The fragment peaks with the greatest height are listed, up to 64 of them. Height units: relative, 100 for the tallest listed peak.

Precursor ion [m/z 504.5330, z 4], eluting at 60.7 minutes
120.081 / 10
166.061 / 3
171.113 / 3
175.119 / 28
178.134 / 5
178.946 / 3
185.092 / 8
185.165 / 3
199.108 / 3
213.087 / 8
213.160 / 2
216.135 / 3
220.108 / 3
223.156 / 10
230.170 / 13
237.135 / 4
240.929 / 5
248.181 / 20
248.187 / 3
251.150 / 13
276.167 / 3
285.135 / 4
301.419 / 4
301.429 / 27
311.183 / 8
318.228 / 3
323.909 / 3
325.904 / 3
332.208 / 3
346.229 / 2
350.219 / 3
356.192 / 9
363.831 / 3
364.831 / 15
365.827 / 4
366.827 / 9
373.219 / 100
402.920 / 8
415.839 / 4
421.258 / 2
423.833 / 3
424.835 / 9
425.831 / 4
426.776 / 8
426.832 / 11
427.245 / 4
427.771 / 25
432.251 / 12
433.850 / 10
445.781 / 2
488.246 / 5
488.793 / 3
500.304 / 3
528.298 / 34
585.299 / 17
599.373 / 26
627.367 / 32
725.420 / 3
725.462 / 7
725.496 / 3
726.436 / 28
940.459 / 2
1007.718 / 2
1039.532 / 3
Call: [+229.1629]-GSPGVVHLVAFHPDPTR, probability 99%
Monoisotopic mass: 2014.0951 Da; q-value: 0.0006; Organism: Mus musculus; Measured neutral mass: 2014.103 Da; Residues whose order the peaks leave open: G1-G4, A10-H12
Assigned peaks: 120.081 is imm F; 171.113 is internal-VA; 175.119 is y1; 185.092 is internal-SP; 185.165 is internal-LV-CO; 199.108 is internal-PT; 213.087 is internal-PD; 213.160 is internal-LV; 223.156 is internal-HL-CO; 230.170 is intact tag; 237.135 is internal-VH; 251.150 is internal-HL; 276.167 is y2; 285.135 is internal-FH; 346.229 is a2; 350.219 is internal-VHL; 356.192 is y3-NH3; 373.219 is y3; 421.258 is internal-HLVA; 432.251 is b7 2+; 488.246 is y4; 488.793 is b8 2+; 500.304 is a4; 528.298 is b4; 585.299 is y5; 599.373 is a5; 627.367 is b5; 726.436 is b6; 940.459 is y8; 1039.532 is y9

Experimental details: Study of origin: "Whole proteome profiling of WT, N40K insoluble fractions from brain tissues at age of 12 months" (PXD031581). This one is from Mus musculus. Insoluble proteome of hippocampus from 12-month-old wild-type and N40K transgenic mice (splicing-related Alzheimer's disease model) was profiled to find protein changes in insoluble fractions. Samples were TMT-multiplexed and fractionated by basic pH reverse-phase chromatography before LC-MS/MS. Recorded for this sample: run type: fraction series; material: hippocampus; time: 12 months of age; extract: RIPA-insoluble fraction (8 M urea, 2% SDS); tmt mix: wild type and N40K transgenic; fraction: 15. Digestion enzyme: trypsin. Mass spectrometer Q Exactive HF, fragmentation HCD.